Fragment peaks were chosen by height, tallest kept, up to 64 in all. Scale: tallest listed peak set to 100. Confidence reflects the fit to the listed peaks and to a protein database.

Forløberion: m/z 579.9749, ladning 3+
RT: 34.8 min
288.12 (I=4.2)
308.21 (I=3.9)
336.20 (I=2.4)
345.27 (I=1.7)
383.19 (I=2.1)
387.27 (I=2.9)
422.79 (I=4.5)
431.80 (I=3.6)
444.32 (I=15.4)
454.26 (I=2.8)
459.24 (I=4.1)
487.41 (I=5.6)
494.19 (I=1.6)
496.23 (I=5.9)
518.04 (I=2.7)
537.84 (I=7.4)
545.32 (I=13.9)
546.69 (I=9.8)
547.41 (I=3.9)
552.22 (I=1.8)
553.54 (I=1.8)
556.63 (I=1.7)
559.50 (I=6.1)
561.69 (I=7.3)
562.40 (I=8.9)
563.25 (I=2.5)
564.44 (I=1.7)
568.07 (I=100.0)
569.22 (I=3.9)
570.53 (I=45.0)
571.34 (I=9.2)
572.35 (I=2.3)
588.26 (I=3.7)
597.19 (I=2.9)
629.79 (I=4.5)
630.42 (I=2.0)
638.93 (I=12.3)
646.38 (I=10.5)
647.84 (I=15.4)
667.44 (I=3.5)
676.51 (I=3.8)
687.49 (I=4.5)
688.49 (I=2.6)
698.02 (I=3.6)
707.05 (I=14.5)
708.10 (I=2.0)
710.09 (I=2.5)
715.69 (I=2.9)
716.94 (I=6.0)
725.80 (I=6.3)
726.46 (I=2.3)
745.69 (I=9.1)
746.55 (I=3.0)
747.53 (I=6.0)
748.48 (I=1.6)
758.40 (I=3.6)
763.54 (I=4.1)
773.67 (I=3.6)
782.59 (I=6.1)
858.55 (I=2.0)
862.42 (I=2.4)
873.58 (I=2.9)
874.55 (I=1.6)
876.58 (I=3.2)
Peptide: GHIPLGGTEETTTGVIR
Match confidence: 0.99
Calculated mass: 1736.9057 Da; Backbone bonds with an ion: 7 of 16; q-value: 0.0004; Measured neutral mass: 1736.903 Da; Residues the ladder does not order: G1-I3, P4-E9, V15-R17
What each peak is: y4 (444.32) | b13++ (647.84) | y14-H2O++ (707.05) | y5 (545.32) | b13-H2O++ (638.93) | y6 (646.38) | b11++ (546.69) | y7 (747.53) | b10++ (496.23) | b3 (308.21) | b9++ (431.80) | y3 (387.27) | b9 (862.42) | y7 M+1 (748.48)

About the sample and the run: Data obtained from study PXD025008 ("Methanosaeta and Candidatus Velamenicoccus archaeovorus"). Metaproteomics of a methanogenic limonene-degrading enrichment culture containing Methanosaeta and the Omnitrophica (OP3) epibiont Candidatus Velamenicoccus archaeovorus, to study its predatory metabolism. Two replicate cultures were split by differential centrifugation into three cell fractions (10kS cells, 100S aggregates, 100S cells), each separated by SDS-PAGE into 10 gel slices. Experimental condition: run type: fraction series; organism: Methanosaeta and Candidatus Velamenicoccus archaeovorus (enrichment culture); material: cells; medium: methanogenic medium with limonene as carbon source; extract: 10 000 S pellet (10kS cells); fraction: gel slice 01. Proteins were digested with trypsin. Instrument used: LTQ Orbitrap Velos. Fragmentation used: CID. Fragments were measured at unit resolution, so match them within 0.5 m/z.